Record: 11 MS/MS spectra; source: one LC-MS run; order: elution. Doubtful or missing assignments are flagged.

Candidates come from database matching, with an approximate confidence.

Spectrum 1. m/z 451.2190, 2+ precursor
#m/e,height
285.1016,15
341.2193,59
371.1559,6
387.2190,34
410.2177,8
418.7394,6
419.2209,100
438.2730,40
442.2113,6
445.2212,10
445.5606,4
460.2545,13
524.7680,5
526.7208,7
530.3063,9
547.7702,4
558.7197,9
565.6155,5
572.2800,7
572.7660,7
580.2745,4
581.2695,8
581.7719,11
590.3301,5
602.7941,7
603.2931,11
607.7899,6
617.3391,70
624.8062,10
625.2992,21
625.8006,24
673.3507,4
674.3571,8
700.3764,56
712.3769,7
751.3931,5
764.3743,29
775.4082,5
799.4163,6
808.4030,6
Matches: {"HM[Oxidation]SGGQLR": "90%"}
Molecular formula: C35H60N14O12S; Precursor mass error: -0.2 ppm; Matched intensity: 43%; Observed mass: 900.423 Da; Stretches of unproven order: G4-R8
Ions assigned:
285.10	b2
419.22	prec-CH4SO(2+)
442.21	prec-H2O(2+)
530.31	y5
617.34	y6
700.38	y7-CH4SO
764.37	y7

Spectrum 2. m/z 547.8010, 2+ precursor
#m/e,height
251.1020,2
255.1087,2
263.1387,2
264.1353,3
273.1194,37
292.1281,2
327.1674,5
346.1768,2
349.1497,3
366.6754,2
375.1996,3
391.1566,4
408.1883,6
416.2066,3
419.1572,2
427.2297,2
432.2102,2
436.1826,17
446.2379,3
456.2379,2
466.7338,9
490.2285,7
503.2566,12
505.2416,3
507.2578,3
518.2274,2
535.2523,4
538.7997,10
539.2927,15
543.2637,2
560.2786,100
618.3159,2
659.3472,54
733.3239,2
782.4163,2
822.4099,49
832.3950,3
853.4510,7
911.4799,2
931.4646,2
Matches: {"QLAGEHNVVK": "60%"}
Observed mass: 1093.587 Da
Ions assigned:
366.68	b7-H2O(2+)
416.21	b8-H2O(2+)
427.23	y8(2+)
538.80	prec-H2O(2+)
539.29	prec-NH3(2+)
733.32	b7-NH3
782.42	y7
832.40	b8-NH3
853.45	y8
931.46	b9-NH3

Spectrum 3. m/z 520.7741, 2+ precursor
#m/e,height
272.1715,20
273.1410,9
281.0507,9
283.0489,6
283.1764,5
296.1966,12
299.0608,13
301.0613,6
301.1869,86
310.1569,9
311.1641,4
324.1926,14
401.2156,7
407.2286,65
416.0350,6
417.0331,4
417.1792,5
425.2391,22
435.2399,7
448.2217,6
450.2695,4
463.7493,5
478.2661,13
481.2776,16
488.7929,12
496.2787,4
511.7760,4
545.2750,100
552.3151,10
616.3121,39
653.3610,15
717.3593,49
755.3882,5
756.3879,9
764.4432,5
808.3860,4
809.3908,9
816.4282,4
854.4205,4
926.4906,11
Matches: {"[Gln->pyro-Glu]-QLVTAPM[Oxidation]PGK": "99%"}
Molecular formula: C46H77N11O14S; Precursor mass error: -3.4 ppm; Matched intensity: 75%; Observed mass: 1039.534 Da; Stretches of unproven order: Q1-L2, P8-K10
Ions assigned:
273.14	y5(2+)
283.18	y3-H2O
296.20	a3
301.19	y3
324.19	b3
407.23	b4-H2O
417.18	internal TAPM[Oxidation]
425.24	b4
448.22	y4
478.27	b5-H2O
481.28	y5-CH4SO
496.28	b5
545.28	y5
552.32	y6-CH4SO
616.31	y6
653.36	y7-CH4SO
717.36	y7
816.43	y8

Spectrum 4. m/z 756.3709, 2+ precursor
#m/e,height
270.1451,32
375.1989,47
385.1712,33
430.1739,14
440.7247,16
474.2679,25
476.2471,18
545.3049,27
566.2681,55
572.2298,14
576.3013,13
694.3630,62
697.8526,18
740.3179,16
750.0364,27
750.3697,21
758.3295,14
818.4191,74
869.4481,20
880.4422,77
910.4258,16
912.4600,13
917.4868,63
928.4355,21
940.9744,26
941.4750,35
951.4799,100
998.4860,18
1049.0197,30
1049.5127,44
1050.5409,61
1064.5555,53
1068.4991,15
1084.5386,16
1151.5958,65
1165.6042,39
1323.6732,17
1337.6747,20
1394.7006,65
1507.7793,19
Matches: {"GMGTTFVC[Carbamidomethyl]LAVGGNK": "99%"}
Molecular formula: C64H106N18O20S2; Precursor mass error: +0.0 ppm; Matched intensity: 27%; Observed mass: 1510.727 Da; Stretches of unproven order: G1-M2, G3-T4, C8-L9, G12-K15
Ions assigned:
375.20	y4
430.17	b5-H2O
474.27	y5
545.30	y6
818.42	y8
917.49	y9
1064.56	y10
1165.60	y11
1323.67	y13

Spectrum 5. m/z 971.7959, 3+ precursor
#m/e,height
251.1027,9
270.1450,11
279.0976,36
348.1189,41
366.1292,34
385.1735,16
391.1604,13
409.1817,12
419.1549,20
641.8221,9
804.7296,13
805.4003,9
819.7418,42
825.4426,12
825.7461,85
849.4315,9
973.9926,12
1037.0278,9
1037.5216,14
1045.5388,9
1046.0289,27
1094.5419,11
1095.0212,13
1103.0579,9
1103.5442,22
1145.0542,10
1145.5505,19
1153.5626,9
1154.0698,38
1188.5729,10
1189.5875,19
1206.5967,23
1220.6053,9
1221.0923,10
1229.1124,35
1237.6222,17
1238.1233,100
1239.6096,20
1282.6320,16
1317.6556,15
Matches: no reliable match
Observed mass: 2912.366 Da

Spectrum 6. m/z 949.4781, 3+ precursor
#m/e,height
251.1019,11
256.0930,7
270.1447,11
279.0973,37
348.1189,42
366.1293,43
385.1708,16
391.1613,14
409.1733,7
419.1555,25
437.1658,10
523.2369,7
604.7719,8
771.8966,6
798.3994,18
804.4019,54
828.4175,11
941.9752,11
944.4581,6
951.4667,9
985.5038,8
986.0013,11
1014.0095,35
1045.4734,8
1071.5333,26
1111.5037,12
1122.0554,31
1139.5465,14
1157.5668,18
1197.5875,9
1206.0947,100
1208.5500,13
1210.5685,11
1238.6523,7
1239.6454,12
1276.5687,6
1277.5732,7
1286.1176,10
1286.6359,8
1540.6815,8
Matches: not identified
Observed mass: 2845.412 Da

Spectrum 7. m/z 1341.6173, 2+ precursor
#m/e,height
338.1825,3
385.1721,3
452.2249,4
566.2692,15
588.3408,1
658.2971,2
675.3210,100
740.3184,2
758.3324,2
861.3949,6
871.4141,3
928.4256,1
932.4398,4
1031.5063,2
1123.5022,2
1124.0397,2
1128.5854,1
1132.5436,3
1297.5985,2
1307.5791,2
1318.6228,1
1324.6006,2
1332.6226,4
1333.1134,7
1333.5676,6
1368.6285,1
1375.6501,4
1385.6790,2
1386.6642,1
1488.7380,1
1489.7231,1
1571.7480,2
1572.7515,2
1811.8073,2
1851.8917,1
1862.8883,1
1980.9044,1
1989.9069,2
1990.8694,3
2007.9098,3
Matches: no reliable match
Observed mass: 2681.220 Da

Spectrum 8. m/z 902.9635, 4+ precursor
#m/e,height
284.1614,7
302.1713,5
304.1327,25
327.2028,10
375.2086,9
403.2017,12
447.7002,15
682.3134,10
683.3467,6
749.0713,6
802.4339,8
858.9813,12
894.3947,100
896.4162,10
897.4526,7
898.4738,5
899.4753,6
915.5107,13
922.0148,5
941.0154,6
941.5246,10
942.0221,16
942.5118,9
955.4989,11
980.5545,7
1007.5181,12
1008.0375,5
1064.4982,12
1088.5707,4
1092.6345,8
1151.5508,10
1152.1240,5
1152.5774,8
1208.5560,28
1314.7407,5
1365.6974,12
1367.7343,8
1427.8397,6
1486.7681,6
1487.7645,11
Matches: {"VGM[Oxidation]VPAGAAALIAAGHTVLIETNAGVGSGIPDSEYQR": "90%"}
Molecular formula: C156H254N44O52S; Precursor mass error: -1.5 ppm; Matched intensity: 59%; Observed mass: 3607.825 Da; Stretches of unproven order: V1-M3, P5-V18, E21-V26, G27-S28, G29-I30, P31-D32, S33-R37
Ions assigned:
304.13	b3
327.20	internal AAAL
375.21	a4
403.20	b4
447.70	y7(2+)
682.31	y5
802.43	b18(2+)
858.98	b19(2+)
894.39	y7
898.47	prec-H2O(4+)
915.51	b20(2+)
1064.50	y9
1208.56	y11
1486.77	b17-H2O
1487.76	b17-H2O M+1

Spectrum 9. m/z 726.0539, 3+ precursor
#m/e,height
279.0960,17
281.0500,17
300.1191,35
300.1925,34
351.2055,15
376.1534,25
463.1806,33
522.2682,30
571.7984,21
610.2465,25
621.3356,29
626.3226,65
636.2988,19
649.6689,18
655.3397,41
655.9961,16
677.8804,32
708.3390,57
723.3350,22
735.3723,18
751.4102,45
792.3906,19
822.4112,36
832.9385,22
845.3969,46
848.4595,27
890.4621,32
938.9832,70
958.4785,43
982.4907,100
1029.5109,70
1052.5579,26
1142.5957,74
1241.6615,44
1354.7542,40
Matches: {"LVSPDYFLVLALHADGNFGK": "99%"}
Molecular formula: C103H154N24O28; Precursor mass error: +1.6 ppm; Matched intensity: 85%; Observed mass: 2175.140 Da; Stretches of unproven order: L1-V2, A14-D15, G16-N17, F18-K20
Ions assigned:
279.10	internal DY
300.12	internal SPD
300.19	b3
351.21	y3
376.15	internal PDY
463.18	internal SPDY
522.27	y5
571.80	y11(2+)
621.34	y12(2+)
626.32	y17(3+)
655.34	y18(3+)
677.88	y13(2+)
708.34	y7
735.37	internal PDYFLV
751.41	y14(2+)
822.41	b7
832.94	y15(2+)
845.40	y8
890.46	y16(2+)
938.98	y17(2+)
958.48	y9
982.49	y18(2+)
1029.51	y10
1142.60	y11
1241.66	y12
1354.75	y13

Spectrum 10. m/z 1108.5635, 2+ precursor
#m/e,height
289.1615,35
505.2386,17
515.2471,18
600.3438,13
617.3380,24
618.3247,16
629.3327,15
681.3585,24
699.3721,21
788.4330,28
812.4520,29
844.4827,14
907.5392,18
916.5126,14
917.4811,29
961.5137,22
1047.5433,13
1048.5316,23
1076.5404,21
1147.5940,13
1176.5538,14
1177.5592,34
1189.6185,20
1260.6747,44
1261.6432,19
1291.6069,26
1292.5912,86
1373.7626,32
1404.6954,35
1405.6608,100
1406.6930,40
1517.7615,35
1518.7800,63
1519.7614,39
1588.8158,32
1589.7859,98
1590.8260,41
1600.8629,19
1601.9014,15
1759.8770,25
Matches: {"TLDQGLALLDEMEGLLTNNR": "90%"}
Molecular formula: C93H158N26O34S; Precursor mass error: -1.4 ppm; Matched intensity: 26%; Observed mass: 2215.112 Da; Stretches of unproven order: T1-G5, M12-L15, L16-N18, N19-R20
Ions assigned:
289.16	y2
515.25	b5
617.34	y5
681.36	b7-H2O
699.37	b7
812.45	b8
907.54	b9-H2O
1047.54	y9
1176.55	y10
1291.61	y11
1404.70	y12
1517.76	y13
1588.82	y14

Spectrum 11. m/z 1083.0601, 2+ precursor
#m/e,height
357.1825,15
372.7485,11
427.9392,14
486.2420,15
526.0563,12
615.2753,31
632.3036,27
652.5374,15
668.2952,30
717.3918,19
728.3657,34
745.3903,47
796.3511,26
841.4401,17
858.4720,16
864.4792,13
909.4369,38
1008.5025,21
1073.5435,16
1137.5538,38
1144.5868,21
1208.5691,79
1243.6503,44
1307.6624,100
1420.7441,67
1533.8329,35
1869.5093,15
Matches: {"LFGANELIVAEVLQSAESM[Oxidation]K": "90%"}
Molecular formula: C95H157N23O32S; Precursor mass error: -1.4 ppm; Matched intensity: 88%; Observed mass: 2164.106 Da; Stretches of unproven order: L1-E6, S15-K20
Ions assigned:
486.24	b5-NH3
615.28	b6-NH3
632.30	b6
668.30	y6
717.39	a7
728.37	b7-NH3
745.39	b7
796.35	y7
841.44	b8-NH3
858.47	b8
909.44	y8
1008.50	y9
1073.54	y10-CH4SO
1137.55	y10
1144.59	y11-CH4SO
1208.57	y11
1243.65	y12-CH4SO
1307.66	y12
1420.74	y13
1533.83	y14

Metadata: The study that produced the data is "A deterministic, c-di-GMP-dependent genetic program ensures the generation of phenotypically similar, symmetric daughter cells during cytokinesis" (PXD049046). This one is from Myxococcus xanthus. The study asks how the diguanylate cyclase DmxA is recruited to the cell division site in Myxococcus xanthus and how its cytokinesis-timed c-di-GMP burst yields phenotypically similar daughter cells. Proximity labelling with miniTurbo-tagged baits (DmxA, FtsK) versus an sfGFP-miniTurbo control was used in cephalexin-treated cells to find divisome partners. Sample details: material: cells; treatment: biotin 100 µM and cephalexin 35 µg/ml; time: 4 h; medium: 1% CTT liquid medium; extract: streptavidin enrichment of biotinylated proteins, on-bead tryptic digest. Proteins were subjected to digestion with trypsin. MS/MS on Orbitrap Exploris 480, fragmentation by HCD.